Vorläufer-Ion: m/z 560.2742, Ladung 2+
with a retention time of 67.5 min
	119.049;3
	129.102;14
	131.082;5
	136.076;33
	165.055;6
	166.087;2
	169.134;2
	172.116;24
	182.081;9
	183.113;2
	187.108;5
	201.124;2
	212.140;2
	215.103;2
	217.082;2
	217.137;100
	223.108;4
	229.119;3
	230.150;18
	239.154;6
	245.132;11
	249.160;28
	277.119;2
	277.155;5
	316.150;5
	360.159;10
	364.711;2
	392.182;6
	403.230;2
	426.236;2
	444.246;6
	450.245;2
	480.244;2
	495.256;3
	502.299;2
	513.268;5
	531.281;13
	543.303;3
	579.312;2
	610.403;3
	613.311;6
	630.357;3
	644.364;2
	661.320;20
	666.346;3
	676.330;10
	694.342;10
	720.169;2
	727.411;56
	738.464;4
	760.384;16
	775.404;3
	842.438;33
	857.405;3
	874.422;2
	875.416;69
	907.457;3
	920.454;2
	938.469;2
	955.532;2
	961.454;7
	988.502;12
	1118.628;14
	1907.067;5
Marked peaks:
182.08  y1 +Y
661.32  y5
760.38  y6 +V
875.42  y7 +D
988.50  y8 +I
245.13  b2 +MI
360.16  b3 +D
775.40  b7
938.47  b8 +Y
857.41  y7-H2O
920.45  b8-H2O
217.14  a2
183.11  int. VT-H2O
187.11  int. DV-CO
201.12  int. VT
212.14  int. TK-H2O
215.10  int. DV
229.12  int. ID
230.15  int. TK
316.15  int. DVT
444.25  int. DVTK
480.24  int. TKSY
136.08  immonium Y
Match: MIDVTKSYY
Chance of being right: 99%
PTMs: none
Theoretical neutral mass: 1118.5318 Da
Backbone bonds with an ion: 6 of 8
Order not fixed by the main ion series: T5-S7

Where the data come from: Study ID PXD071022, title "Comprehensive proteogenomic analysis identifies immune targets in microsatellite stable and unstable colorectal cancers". The sample material stems from Homo sapiens. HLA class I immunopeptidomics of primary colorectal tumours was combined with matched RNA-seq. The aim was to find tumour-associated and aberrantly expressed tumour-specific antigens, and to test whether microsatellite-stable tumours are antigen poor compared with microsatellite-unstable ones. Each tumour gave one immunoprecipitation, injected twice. Experimental condition: material: primary tumor tissue (colon); clinical group: colorectal adenocarcinoma; extract: HLA class I peptides (W6/32 immunoprecipitation). Measurement was carried out with no protease digestion. Data acquired on Orbitrap Ascend.